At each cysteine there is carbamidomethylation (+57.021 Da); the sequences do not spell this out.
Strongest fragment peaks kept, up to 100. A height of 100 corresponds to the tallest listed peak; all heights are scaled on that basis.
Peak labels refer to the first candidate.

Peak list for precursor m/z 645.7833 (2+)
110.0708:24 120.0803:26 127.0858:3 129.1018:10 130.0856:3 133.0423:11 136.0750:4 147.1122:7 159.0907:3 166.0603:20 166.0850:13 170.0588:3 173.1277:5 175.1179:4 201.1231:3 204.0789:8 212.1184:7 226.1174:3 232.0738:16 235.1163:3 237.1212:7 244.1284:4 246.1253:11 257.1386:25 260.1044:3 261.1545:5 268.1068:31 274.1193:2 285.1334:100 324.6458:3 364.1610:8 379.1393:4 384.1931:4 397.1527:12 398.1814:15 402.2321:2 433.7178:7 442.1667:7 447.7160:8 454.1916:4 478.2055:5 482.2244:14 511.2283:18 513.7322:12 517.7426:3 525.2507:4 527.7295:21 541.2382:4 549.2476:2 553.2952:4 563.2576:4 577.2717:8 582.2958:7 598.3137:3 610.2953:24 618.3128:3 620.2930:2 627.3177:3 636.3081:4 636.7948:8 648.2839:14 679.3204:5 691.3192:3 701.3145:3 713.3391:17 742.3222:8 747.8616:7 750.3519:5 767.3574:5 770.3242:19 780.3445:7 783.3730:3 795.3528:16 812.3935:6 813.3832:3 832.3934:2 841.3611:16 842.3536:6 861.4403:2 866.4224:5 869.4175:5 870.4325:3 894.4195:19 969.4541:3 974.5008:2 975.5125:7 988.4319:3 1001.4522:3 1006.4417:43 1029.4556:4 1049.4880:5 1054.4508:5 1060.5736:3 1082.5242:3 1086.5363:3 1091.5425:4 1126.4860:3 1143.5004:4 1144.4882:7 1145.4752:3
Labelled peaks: 110.0708 -> immonium H; 120.0803 -> immonium F; 133.0423 -> immonium C(cam); 166.0850 -> y1; 204.0789 -> int(CA-CO); 232.0738 -> int(CA); 235.1163 -> int(HP); 237.1212 -> y2; 257.1386 -> a2; 260.1044 -> int(VC); 285.1334 -> b2; 324.6458 -> b5^2; 364.1610 -> int(HPE); 379.1393 -> y3-H2O; 397.1527 -> y3; 398.1814 -> b6^2; 447.7160 -> b7^2; 511.2283 -> b4; 527.7295 -> b8^2; 610.2953 -> int(PEHFV); 620.2930 -> a5; 648.2839 -> b5; 767.3574 -> a6; 770.3242 -> int(PEHFVC); 780.3445 -> y6; 795.3528 -> b6; 866.4224 -> a7; 894.4195 -> b7; 988.4319 -> y8-H2O; 1006.4417 -> y8; 1054.4508 -> b8; 1143.5004 -> y9
Putative peptide: FHPEHFVCAF
Match confidence: 90%
PTMs: only the fixed ones
Elemental formula: C62H79N15O14S
Matched intensity: 56%
Neutral mass: 1289.552 Da
Specificity: one end was not made by the enzyme
Order not shown by the fragments: P3-E4

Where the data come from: Material from Homo sapiens was analysed. Proteomic analysis of colon biopsy tissue from ulcerative colitis patients, comparing responders and non-responders to infliximab, and severe versus mild disease without infliximab history. The aim is to identify candidate drug targets and predictors of non-response to infliximab. Sample details: material: colon biopsy tissue; clinical group: severe ulcerative colitis; treatment: none (no infliximab history). Protease for the digest: trypsin. The instrument was Orbitrap Exploris 480, and the fragmentation method was HCD.